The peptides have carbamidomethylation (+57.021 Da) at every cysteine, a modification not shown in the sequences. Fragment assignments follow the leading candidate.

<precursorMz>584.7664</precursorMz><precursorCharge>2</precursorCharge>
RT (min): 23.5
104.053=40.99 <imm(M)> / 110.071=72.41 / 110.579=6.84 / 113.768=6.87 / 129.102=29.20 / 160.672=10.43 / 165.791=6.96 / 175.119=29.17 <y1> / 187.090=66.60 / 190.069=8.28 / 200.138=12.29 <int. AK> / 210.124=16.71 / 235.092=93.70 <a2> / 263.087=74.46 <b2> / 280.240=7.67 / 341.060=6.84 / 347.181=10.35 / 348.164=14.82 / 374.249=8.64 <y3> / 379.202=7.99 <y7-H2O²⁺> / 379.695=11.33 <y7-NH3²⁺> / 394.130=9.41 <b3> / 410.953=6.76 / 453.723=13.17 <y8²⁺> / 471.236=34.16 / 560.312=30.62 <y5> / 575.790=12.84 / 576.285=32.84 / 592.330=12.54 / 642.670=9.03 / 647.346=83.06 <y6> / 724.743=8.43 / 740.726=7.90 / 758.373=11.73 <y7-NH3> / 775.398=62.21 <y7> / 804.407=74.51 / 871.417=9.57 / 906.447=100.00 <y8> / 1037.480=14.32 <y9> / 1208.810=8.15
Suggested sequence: MMMQSGEAKR
Certainty: 0.99
Close rivals: nothing close
Calculated monoisotopic mass: 1167.5199 Da
Precursor error: -1.4 ppm
Intensity explained: 56%
Bond coverage: 7 of 9
Protein: ADP/ATP translocase 4 (SLC25A31, Q9H0C2)
Location: 250-259
Taxon: Homo sapiens

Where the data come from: Species sampled: Homo sapiens. Sample conditions: material: ejaculated spermatozoa. The peptides come from proteins digested with trypsin. Fragmentation technique: HCD.